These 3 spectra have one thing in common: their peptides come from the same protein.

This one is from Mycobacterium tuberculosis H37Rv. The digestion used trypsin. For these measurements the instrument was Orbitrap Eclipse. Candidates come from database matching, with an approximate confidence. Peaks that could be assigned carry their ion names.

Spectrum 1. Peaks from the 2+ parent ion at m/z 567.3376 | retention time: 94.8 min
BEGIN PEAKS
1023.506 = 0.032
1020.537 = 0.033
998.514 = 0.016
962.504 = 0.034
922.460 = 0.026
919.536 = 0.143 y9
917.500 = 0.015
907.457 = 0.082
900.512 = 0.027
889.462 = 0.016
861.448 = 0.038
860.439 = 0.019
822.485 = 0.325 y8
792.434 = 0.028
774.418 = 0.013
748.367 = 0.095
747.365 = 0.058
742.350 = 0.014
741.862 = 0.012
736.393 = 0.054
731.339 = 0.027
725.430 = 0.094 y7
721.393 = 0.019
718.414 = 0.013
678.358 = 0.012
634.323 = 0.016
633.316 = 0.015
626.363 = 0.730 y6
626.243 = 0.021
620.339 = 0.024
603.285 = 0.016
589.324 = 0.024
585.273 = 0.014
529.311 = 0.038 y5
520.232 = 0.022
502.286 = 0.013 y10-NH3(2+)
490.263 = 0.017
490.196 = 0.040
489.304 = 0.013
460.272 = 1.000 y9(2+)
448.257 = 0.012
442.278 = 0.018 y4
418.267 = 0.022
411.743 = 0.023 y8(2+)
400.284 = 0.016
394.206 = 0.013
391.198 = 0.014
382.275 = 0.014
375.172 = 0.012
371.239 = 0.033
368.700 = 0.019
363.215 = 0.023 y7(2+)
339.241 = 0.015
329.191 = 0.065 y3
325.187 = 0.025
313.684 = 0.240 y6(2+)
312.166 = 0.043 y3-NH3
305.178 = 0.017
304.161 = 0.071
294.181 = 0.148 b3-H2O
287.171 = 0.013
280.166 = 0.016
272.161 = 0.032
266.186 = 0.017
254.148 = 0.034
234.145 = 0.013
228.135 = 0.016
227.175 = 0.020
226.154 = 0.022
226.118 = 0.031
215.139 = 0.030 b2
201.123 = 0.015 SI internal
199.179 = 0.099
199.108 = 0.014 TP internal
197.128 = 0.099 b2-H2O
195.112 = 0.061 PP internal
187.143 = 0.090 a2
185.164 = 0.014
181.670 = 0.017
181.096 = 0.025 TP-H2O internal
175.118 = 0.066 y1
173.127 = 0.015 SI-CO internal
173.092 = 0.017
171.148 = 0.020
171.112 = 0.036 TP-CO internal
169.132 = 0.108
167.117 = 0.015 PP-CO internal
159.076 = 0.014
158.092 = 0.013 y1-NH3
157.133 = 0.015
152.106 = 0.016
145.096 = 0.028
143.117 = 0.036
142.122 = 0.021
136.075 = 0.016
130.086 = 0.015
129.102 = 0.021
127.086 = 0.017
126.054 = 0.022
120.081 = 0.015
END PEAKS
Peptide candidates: {"LTPPVPSIPGR": 0.99}
Likely interfering peptide: ILDATMAIASK (2+), giving b2 at 227.175 | y2 at 234.145 | y4 at 418.267 | y5 at 489.304 | y6 at 620.339 | y7 at 721.393 | y9 at 907.457 | y10 at 1020.537

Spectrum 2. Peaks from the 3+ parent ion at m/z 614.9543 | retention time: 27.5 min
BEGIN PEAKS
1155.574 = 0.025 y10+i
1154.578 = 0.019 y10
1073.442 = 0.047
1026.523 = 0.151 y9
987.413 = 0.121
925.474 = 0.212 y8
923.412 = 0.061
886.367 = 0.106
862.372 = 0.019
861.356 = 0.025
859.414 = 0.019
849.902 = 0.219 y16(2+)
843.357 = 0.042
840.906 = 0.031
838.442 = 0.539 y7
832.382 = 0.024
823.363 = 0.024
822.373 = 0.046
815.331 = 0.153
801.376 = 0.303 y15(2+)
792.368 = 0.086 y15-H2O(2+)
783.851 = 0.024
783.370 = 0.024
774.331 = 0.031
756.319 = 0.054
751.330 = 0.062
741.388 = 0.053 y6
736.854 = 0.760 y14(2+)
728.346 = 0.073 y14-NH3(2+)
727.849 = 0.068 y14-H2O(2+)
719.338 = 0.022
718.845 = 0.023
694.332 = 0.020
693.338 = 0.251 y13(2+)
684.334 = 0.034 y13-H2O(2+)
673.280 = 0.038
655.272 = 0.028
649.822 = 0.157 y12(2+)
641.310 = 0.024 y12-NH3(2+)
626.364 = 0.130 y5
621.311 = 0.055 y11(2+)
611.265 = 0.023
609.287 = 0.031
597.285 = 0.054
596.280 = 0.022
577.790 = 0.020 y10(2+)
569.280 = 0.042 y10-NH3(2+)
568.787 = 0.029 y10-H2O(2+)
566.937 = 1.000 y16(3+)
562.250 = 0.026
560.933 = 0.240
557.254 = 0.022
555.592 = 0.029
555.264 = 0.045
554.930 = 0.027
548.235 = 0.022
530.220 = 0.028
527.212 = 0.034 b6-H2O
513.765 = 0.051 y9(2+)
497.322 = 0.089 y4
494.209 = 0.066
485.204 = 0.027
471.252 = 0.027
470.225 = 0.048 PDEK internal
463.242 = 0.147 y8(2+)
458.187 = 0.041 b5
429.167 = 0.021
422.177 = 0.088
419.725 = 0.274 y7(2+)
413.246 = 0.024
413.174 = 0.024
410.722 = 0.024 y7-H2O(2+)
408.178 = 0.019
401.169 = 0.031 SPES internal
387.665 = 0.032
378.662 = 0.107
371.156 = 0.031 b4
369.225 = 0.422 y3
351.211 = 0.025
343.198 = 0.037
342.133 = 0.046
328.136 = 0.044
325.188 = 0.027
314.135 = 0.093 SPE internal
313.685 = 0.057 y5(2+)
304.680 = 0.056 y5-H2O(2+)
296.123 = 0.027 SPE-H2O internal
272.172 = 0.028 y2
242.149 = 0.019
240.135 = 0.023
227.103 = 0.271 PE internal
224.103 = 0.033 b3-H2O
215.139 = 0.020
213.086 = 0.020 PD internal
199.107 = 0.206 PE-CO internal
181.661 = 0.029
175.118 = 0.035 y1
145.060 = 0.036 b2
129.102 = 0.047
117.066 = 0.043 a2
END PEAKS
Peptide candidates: {"GSPESSGSQTSPDEKPPR": 0.99}

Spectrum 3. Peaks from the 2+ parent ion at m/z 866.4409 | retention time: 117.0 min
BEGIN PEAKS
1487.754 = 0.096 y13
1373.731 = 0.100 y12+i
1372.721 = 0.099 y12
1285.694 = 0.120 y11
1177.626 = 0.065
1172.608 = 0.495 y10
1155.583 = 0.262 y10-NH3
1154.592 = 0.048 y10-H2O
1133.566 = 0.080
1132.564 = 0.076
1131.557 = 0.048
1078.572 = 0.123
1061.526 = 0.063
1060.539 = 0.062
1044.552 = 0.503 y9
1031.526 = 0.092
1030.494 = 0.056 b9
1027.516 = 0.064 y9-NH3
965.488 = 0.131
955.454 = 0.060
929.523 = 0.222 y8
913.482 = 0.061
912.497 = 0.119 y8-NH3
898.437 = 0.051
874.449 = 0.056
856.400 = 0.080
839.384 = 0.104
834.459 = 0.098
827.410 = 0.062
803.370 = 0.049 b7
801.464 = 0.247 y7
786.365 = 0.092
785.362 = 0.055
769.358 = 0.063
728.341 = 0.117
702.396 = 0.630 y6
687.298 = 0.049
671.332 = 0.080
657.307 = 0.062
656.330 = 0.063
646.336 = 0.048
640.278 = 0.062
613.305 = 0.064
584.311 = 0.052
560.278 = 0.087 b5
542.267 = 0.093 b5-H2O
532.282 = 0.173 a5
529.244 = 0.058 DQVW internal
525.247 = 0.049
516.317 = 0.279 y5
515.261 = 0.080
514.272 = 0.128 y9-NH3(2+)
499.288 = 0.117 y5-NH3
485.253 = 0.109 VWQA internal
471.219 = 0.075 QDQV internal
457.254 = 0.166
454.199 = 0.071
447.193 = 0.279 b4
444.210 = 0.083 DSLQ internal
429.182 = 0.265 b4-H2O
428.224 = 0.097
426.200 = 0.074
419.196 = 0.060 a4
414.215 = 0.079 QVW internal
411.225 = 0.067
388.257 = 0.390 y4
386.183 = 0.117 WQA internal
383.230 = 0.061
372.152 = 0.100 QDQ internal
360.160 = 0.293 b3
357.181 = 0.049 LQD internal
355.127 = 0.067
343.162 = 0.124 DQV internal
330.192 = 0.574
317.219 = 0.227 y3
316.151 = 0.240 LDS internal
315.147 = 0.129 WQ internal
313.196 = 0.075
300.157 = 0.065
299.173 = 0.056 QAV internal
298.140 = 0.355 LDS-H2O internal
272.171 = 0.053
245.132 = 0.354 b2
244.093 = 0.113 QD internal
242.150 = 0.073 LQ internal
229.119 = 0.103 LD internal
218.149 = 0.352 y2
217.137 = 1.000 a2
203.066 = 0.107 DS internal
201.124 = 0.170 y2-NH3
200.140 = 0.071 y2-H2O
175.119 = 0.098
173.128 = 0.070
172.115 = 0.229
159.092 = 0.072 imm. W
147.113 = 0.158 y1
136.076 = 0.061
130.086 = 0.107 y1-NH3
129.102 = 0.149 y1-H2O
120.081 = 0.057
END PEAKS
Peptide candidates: {"MLDSLQDQVWQAVAK": 0.99}

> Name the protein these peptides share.
Possible protease IV SppA (Endopeptidase IV) (Signal peptide peptidase) (sppA, P95072).

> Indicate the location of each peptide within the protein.
MLDSLQDQVWQAVAK (220-234), GSPESSGSQTSPDEKPPR (285-302), LTPPVPSIPGR (316-326).

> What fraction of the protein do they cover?
Coverage by residue: 44 of 623 (7%).